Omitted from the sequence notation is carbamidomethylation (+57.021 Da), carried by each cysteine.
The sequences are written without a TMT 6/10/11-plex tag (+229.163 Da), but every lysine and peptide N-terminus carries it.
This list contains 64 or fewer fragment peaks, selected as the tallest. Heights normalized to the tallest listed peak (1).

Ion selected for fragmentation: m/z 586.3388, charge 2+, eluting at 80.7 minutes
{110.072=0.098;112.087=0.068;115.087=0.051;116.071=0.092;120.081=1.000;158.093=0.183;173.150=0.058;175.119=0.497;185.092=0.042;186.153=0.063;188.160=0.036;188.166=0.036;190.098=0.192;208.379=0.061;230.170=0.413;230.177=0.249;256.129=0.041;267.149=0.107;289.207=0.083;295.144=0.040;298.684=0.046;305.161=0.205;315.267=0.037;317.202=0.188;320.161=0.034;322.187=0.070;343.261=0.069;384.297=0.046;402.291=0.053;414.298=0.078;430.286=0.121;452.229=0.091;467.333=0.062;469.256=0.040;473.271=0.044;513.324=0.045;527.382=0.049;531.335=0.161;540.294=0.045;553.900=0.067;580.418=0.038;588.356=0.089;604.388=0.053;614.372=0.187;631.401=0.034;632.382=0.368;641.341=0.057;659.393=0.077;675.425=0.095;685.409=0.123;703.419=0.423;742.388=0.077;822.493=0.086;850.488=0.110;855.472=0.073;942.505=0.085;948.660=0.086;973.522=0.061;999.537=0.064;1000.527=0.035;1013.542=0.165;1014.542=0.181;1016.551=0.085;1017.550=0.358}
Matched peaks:
  112.087 R-NH3 immonium
  120.081 F immonium
  158.093 y1-NH3
  175.119 y1
  230.170 intact tag
  267.149 internal FF-CO
  289.207 a1
  295.144 internal FF
  305.161 y2-NH3
  317.202 b1
  320.161 internal TAF
  322.187 y2
  402.291 a2
  430.286 b2
  452.229 y3-NH3
  469.256 y3
  513.324 b3-H2O
  531.335 b3
  540.294 y4
  604.388 a4
  614.372 b4-H2O
  632.382 b4
  641.341 y5
  675.425 a5
  685.409 b5-H2O
  703.419 b5
  742.388 y6
  822.493 a6
  850.488 b6
  855.472 y7
Candidate: SLTTAFFR
Posterior probability: 0.99
Modifications: only the fixed ones
Error: +2.6 ppm
Explained intensity: 64%
Cleavages seen: 7 of 7
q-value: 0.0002
Residues whose order the peaks leave open: none

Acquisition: Taxonomy: Homo sapiens. The digesting enzyme was trypsin. Instrument: Q Exactive HF (fragmentation by HCD).